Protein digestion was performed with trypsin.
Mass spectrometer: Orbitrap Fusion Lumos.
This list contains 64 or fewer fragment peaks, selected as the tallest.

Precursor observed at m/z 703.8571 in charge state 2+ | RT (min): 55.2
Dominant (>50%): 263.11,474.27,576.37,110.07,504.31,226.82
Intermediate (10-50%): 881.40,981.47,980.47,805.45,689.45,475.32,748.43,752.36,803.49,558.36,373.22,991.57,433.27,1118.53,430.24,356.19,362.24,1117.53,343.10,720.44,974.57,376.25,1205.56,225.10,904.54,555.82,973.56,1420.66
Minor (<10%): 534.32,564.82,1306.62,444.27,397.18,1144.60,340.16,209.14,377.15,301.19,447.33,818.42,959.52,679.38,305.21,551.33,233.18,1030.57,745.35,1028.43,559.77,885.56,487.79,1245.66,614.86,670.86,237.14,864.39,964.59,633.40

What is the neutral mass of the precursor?
Computed: 1405.700 Da. Method: (m/z − 1.00728) × 2.

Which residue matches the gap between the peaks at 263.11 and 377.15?
A gap of 114.04 fits asparagine (N), residue mass 114.04.

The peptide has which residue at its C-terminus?
Residue: methionine (M).

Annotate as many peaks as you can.
263.11 is y(2) +PM[+15.9949]; 377.15 is y(3) +N; 376.25 is b(1) +[+304.2071]-A; 433.27 is b(2) +G; 504.31 is b(3) +A; 748.43 is b(5) +PF; 805.45 is b(6) +G; 959.52 is b(8) +PG; 1030.57 is b(9) +A; 1144.60 is b(10) +N; 720.44 is a(5); 340.16 is int. PGAN; 305.21 is tag ion

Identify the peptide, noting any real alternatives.
  [+304.2071]-AGAPFGPGANPM[+15.9949] (highly likely)
  [+304.2071]-AGAPFGPGANP[+15.9949]M (less likely)
These differ only in where the modification sits.